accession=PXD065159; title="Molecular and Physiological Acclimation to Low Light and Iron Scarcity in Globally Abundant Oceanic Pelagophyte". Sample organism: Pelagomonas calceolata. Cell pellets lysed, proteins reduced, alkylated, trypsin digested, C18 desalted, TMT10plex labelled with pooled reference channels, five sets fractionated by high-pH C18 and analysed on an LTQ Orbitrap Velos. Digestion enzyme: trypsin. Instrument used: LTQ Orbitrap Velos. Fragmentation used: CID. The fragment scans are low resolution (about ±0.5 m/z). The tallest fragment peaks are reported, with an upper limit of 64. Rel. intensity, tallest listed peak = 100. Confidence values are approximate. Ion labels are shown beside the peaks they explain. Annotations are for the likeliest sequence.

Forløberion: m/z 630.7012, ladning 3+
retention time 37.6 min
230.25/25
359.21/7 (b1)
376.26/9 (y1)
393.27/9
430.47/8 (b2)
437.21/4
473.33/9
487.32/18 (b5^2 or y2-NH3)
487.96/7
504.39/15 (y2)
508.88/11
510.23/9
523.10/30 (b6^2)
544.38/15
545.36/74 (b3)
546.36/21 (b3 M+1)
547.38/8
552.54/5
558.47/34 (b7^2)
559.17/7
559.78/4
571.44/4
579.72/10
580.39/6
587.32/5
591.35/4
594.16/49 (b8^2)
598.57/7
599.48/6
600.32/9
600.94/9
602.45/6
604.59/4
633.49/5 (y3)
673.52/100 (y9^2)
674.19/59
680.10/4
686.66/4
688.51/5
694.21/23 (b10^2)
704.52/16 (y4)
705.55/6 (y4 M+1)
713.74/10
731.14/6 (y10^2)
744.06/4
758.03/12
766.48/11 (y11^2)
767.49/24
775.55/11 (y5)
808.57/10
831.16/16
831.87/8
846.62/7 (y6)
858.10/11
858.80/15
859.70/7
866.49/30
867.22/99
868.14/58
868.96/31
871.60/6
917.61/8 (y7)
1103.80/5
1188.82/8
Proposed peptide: (tmt)-EADAK(tmt)AAAAEQK(tmt) - very high
Modifications: a TMT 6/10/11-plex tag on the N-terminus, a TMT 6/10/11-plex tag on K5 and a TMT 6/10/11-plex tag on K12; Monoisotopic mass: 1889.0827 Da; Precursor mass error: -0.5 ppm; Intensity explained: 43%; Bond coverage: 10 of 11; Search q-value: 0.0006